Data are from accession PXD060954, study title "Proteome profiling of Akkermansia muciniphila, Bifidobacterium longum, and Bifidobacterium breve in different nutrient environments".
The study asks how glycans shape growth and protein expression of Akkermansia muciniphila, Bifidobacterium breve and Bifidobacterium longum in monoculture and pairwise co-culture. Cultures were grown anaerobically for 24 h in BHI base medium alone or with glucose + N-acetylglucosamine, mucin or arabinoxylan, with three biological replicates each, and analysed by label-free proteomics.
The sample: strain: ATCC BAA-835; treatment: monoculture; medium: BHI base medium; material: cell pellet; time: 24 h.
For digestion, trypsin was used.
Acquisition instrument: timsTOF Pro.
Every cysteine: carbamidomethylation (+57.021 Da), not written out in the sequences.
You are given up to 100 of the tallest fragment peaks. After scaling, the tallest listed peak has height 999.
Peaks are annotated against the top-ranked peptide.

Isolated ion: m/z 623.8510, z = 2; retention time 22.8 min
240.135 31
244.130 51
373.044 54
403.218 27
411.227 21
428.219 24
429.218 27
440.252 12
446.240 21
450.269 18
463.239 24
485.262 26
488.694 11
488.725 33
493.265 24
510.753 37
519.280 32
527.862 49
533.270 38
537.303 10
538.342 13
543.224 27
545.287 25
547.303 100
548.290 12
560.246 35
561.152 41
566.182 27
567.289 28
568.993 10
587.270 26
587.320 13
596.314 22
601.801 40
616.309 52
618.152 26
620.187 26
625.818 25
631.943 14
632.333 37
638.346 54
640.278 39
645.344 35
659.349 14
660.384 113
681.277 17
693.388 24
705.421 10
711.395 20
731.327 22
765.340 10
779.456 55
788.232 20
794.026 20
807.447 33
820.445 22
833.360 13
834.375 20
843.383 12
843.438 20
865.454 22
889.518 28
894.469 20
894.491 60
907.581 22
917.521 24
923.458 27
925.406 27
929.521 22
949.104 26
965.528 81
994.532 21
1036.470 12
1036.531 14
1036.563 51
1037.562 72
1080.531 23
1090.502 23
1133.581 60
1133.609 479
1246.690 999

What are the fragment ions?
547.303 -> y4; 660.384 -> y5; 894.491 -> y7; 965.528 -> y8; 1036.563 -> y9; 1133.609 -> y10; 440.252 -> b5; 587.320 -> b6; 240.135 -> int(PAA)

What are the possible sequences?
- LPAASFLCVIR 99%